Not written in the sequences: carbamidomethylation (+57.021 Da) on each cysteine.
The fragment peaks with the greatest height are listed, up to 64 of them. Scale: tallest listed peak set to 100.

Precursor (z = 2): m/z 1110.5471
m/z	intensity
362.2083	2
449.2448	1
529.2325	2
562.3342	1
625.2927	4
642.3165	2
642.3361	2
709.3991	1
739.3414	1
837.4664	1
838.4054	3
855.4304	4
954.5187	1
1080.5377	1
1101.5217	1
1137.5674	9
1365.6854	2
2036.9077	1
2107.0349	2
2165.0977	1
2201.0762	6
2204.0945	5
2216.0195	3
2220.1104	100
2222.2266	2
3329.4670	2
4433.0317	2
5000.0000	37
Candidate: no reliable match

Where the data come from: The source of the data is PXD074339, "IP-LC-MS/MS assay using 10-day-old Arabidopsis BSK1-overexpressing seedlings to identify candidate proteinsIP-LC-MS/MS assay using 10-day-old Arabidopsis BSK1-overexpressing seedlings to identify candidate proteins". Sample organism: Arabidopsis thaliana. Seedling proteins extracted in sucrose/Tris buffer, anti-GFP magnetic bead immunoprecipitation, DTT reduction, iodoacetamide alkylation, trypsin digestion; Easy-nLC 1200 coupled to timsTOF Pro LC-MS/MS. Sample details: material: seedlings; time: 10 days; extract: anti-GFP immunoprecipitation. The peptides result from digestion with trypsin. Instrument: timsTOF Pro (fragmentation by CID).